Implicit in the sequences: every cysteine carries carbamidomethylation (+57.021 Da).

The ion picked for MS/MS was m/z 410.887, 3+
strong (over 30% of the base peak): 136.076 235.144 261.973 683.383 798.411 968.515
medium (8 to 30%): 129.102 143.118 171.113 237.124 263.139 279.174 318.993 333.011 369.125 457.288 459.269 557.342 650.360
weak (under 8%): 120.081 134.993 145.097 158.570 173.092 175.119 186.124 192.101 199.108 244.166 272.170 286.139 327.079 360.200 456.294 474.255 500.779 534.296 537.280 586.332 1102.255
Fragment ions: 175.119 is y1 | 272.170 is y2 | 457.288 is y4 | 586.332 is y5 | 683.383 is y6 | 798.411 is y7 | 968.515 is y9 | 534.296 is y10(2+) | 263.139 is b2 | 235.144 is a2 | 143.118 is internal-VA-CO | 171.113 is internal-VA | 186.124 is internal-GK | 286.139 is internal-AVD | 136.076 is imm Y
Matches: {"YVAVDPEGKPR": "high"}
Chemical formula: C55H87N15O17 | Matched intensity: 62% | From protein: Acyl-CoA thioester hydrolase YciA (yciA, P0A8Z0) | Residues: 117-127 | Protein's organism: Escherichia coli

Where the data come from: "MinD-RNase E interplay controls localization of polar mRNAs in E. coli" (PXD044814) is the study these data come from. Origin (species): Escherichia coli. The sample: strain: chi1488 (minicell-producing); material: minicells (cell poles); extract: anti-GFP pull-down of MS2-GFP-bound RNA, on-bead tryptic digest. The protease here was trypsin. Spectra were acquired on Q Exactive Plus. The peak lists were processed by MaxQuant, which moves fragments of known charge to their 1+ m/z.